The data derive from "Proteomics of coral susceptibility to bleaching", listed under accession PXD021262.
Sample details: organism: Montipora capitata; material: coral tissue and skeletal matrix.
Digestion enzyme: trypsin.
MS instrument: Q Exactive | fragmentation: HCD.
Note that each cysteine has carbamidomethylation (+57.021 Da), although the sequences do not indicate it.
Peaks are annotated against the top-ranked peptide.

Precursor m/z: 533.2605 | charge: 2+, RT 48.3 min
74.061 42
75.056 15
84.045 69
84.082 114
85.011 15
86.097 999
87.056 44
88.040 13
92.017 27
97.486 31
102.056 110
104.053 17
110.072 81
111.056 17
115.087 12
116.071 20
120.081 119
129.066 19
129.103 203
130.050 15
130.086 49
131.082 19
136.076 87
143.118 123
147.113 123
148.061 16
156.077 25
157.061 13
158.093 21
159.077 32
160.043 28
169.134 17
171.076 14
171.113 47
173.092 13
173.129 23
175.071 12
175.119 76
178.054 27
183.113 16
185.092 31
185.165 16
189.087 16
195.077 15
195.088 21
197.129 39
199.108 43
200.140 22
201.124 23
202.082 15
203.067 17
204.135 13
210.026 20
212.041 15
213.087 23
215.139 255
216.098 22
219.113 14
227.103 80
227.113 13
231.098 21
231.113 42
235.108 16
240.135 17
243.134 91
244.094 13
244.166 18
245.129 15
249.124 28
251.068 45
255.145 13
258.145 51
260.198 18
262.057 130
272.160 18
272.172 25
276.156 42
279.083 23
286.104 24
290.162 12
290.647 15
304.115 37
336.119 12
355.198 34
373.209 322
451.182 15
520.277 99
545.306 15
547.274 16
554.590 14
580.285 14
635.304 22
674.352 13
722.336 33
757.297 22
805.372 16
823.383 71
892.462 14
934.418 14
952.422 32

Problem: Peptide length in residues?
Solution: Residues: 9.

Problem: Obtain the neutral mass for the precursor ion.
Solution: Mass (neutral) 1064.506 Da, computed as (m/z − 1.00728) × 2.

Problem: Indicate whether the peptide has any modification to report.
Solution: No.

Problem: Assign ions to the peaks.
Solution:
y1 +K	147.113
y2 +E	276.156
y3 +P	373.209
y4 +F	520.277
y5 +D	635.304
y6 +S	722.336
y7 +T	823.383
y8 +E	952.422
b2 +IE	243.134
y1-H2O	129.103
y1-NH3	130.086
y2-H2O	258.145
y3-H2O	355.198
y7-H2O	805.372
y8-H2O	934.418
a2	215.139
int. TS-H2O	171.076
int. SD-CO	175.071
int. TS	189.087
int. PE-CO	199.108
int. SD	203.067
int. ET-H2O	213.087
int. PE	227.103
int. ET	231.098
int. FP	245.129
int. TSD-H2O	286.104
int. TSD	304.115
int. TSDF	451.182
imm. T	74.061
imm. E-H2O	84.045
imm. K-NH3	84.082
imm. L/I	86.097
imm. D	88.040
imm. E	102.056
imm. F	120.081

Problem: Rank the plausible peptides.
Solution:
#1 IETSDFPEK | 0.99

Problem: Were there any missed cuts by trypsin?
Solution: No, none.

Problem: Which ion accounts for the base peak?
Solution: Identity of m/z 86.097: imm. L/I - the immonium ion of leucine or isoleucine.

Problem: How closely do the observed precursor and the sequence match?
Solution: Calculated m/z: 533.2586; error: +3.6 ppm.

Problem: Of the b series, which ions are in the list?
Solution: b2.